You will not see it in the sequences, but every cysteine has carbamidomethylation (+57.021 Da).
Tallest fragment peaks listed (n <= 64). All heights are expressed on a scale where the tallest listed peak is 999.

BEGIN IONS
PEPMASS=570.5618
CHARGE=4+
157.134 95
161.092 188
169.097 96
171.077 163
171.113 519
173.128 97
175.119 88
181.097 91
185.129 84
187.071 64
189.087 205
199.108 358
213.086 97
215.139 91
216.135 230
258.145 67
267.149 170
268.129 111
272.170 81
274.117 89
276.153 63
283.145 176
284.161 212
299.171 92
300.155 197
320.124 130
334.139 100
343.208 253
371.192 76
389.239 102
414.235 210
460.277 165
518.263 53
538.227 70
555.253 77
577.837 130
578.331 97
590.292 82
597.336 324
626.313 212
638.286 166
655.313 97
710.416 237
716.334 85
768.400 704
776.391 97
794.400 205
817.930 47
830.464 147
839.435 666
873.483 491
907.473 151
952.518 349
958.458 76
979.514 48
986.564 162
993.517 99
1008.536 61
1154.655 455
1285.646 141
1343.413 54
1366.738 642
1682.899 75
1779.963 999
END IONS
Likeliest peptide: TSLPTPTSKPDPAIYLHALEK
Confidence: 99%
Elemental formula: C104H167N25O32
Calculated mass: 2278.2209 Da
Mass error: -1.2 ppm
Share of listed intensity explained: 56%
Backbone bonds with an ion: 11 of 20
Protein's organism: Verticillium dahliae
Precursor neutral mass: 2278.218 Da
Cleavage: one end was not made by the enzyme
Residues whose order the peaks leave open: T1-S2, L3-T5, P6-K9, P10-D11, P12-A13, E20-K21
Peak assignments:
276.153,y2
389.239,y3
460.277,y4
299.171,y5²⁺
710.416,y6
873.483,y7
986.564,y8
1154.655,y10
577.837,y10²⁺
1366.738,y12
1779.963,y16
189.087,b2
1682.899,b16
258.145,y2-H2O
171.077,b2-H2O
284.161,b3-H2O
993.517,b10-NH3
161.092,a2
157.134,internal AI-CO
169.097,internal PA
171.113,internal PT-CO
181.097,internal PT-H2O
185.129,internal AI
199.108,internal PT
213.086,internal PD
216.135,internal SK
300.155,internal TPT
414.235,internal PTSK
626.313,internal PTSKPD

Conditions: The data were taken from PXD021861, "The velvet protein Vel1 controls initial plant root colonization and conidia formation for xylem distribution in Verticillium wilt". The sample was prepared from Verticillium dahliae JR2. Sample conditions: strain: JR2; material: mycelium; medium: potato dextrose medium; time: 72 h growth; extract: GFP-Trap affinity pull-down. Protein digestion was performed with trypsin. Instrument: Q Exactive HF. Peaks come from MaxQuant's processed lists, in which most multiply charged fragments are given as 1+.